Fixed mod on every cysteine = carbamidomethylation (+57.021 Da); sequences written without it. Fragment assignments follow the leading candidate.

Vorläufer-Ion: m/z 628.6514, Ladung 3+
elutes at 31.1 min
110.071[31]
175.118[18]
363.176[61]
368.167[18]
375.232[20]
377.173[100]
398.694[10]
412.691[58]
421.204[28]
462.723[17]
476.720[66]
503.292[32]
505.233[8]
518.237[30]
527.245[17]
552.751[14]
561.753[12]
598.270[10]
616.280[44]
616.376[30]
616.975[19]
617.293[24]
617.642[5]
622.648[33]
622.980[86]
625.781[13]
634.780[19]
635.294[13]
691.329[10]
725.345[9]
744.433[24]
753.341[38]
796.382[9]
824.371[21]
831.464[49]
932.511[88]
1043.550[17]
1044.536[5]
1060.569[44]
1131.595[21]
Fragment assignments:
110.071  imm(H)
175.118  y1
368.167  b6-18^2
375.232  y3
377.173  b6^2
412.691  b7^2
476.720  b8^2
503.292  y4
518.237  b9-18^2
527.245  b9^2
561.753  b10-18^2
598.270  b5-18
616.280  b5
616.376  y5
622.648  precursor-18^3
622.980  precursor-17^3
625.781  b11-18^2
691.329  b12^2
725.345  a6
744.433  y6
753.341  b6
796.382  a7
824.371  b7
831.464  y7
932.511  y8
1043.550  y9-17
1060.569  y9
1131.595  y10
Possible sequences:
1. REWGSHAQTSQIQSIR | 99%
Modifications: none; Theoretical neutral mass: 1882.9398 Da; Explained intensity: 81%; Protein match: Beta-crystallin A3 (CRYBA1, P05813); Residues: 196-211; Taxon: Homo sapiens

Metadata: The biological source of the sample is Homo sapiens. The fragments were produced by HCD.